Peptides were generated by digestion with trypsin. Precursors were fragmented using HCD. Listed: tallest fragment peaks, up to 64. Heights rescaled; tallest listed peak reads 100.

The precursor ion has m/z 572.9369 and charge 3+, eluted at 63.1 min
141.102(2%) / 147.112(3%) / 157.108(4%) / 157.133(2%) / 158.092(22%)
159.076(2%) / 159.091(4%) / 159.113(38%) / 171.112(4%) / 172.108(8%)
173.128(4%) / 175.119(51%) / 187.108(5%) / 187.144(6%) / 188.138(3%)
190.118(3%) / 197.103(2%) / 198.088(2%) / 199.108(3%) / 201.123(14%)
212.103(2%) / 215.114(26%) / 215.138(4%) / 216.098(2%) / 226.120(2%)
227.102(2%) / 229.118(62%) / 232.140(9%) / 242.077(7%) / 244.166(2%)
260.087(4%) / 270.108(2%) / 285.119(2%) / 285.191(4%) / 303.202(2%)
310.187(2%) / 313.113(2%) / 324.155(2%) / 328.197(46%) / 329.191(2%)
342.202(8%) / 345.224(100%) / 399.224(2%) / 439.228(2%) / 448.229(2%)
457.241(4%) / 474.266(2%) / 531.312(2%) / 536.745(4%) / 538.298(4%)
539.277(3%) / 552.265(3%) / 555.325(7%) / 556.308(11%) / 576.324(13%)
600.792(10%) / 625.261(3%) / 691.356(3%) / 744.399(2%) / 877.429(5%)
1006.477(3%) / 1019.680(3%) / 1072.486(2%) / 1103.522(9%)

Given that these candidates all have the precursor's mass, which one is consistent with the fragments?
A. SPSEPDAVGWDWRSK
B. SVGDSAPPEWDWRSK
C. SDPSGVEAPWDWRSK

B
The b and y ions that match come to 5 for A, 9 for B and 5 for C.

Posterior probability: 99%
Explained peaks: y1 at 147.112 | y4 at 576.324 | y5 at 691.356 | y6 at 877.429 | y7 at 1006.477 | y8 at 1103.522 | y8^2 at 552.265 | y9^2 at 600.792 | b2 at 187.108 | b3-18 at 226.120 | a2 at 159.113 | immonium W at 159.091